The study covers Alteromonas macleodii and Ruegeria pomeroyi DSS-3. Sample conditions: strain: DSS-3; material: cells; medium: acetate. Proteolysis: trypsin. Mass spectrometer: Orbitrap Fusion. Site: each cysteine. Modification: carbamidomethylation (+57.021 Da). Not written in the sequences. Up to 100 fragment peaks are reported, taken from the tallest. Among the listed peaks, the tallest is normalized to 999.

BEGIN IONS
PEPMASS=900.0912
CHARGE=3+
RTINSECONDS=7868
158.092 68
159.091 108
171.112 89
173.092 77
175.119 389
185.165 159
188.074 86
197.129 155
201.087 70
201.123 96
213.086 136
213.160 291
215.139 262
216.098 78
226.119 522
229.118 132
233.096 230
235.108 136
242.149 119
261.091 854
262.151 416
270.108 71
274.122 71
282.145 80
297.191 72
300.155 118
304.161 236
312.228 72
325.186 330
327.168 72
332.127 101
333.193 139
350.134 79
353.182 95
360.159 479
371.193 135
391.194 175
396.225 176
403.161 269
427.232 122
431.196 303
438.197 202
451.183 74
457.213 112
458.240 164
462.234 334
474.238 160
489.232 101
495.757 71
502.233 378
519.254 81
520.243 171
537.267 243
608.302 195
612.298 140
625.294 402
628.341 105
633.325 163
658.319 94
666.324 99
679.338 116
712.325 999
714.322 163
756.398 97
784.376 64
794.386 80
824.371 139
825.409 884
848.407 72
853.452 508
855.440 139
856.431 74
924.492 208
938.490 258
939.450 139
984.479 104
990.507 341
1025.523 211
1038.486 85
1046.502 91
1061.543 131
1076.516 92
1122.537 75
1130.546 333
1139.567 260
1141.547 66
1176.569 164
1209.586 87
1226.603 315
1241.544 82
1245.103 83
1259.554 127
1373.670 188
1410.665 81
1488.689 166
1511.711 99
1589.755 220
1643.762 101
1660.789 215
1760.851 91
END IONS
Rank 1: MEVAAPDPQVATDFSNSLLSYAESR
Estimated probability: 0.99
Monoisotopic mass: 2697.2592 Da
Error: -2.8 ppm
Source protein: Capsular polysaccharide export inner-membrane protein, BexC/CtrB/KpsE family (kpsE, Q5LUV4)
Neutral mass: 2697.252 Da
Residues the ladder does not order: M1-E2, P6-V10
Annotated peaks: 175.119 -> y1; 262.151 -> y2; 391.194 -> y3; 462.234 -> y4; 625.294 -> y5; 712.325 -> y6; 825.409 -> y7; 938.490 -> y8; 1025.523 -> y9; 1139.567 -> y10; 1226.603 -> y11; 1373.670 -> y12; 1488.689 -> y13; 1589.755 -> y14; 1660.789 -> y15; 261.091 -> b2; 360.159 -> b3; 431.196 -> b4; 502.233 -> b5; 1038.486 -> b10; 158.092 -> y1-NH3; 1122.537 -> y10-NH3; 1209.586 -> y11-NH3; 1643.762 -> y15-NH3; 984.479 -> y18-NH3^2; 233.096 -> a2; 474.238 -> a5; 171.112 -> int VA; 173.092 -> int AT; 201.087 -> int AE; 201.123 -> int SL; 213.086 -> int PD; 226.119 -> int PQ; 229.118 -> int EV; 235.108 -> int FS; 242.149 -> int VAA; 282.145 -> int EVA-H2O; 300.155 -> int EVA; 325.186 -> int PQV; 332.127 -> int DFS-H2O; 350.134 -> int DFS; 371.193 -> int EVAA; 396.225 -> int PQVA; 438.197 -> int PDPQ; 451.183 -> int TDFS; 537.267 -> int PDPQV; 608.302 -> int PDPQVA; 612.298 -> int PQVATD
Probably mixed in: EIPSTAYISQVTSFDAPVQFADWK (3+), giving 333.193 -> y2; 519.254 -> y4; 666.324 -> y5; 794.386 -> y6; 990.507 -> y8; 1061.543 -> y9; 1176.569 -> y10; 1410.665 -> y12; 1511.711 -> y13